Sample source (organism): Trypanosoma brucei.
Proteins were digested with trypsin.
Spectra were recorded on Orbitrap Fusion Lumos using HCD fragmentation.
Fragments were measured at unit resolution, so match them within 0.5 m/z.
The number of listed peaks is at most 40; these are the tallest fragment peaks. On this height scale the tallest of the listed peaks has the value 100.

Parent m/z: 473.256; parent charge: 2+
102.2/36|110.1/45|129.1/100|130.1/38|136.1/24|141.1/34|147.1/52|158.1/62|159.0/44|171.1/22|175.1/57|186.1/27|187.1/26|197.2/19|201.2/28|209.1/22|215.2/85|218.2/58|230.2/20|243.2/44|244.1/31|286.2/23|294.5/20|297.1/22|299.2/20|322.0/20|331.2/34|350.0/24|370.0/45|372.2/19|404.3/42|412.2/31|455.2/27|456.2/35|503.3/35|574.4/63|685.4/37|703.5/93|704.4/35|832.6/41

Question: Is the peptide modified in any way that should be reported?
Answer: No.

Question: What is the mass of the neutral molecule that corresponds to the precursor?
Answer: 944.497 Da [(m/z − 1.00728) × 2].

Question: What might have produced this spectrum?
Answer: LEEAVTQR [99%]

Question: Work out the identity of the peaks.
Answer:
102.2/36 [?]|110.1/45 [?]|129.1/100 [?]|130.1/38 [?]|136.1/24 [?]|141.1/34 [?]|147.1/52 [?]|158.1/62 [?]|159.0/44 [?]|171.1/22 [?]|175.1/57 [y1]|186.1/27 [?]|187.1/26 [?]|197.2/19 [?]|201.2/28 [?]|209.1/22 [?]|215.2/85 [a2]|218.2/58 [?]|230.2/20 [?]|243.2/44 [b2]|244.1/31 [?]|286.2/23 [y2-NH3]|294.5/20 [?]|297.1/22 [?]|299.2/20 [?]|322.0/20 [?]|331.2/34 [?]|350.0/24 [?]|370.0/45 [?]|372.2/19 [b3]|404.3/42 [y3]|412.2/31 [?]|455.2/27 [?]|456.2/35 [?]|503.3/35 [y4]|574.4/63 [y5]|685.4/37 [?]|703.5/93 [y6]|704.4/35 [y6 iso1]|832.6/41 [y7]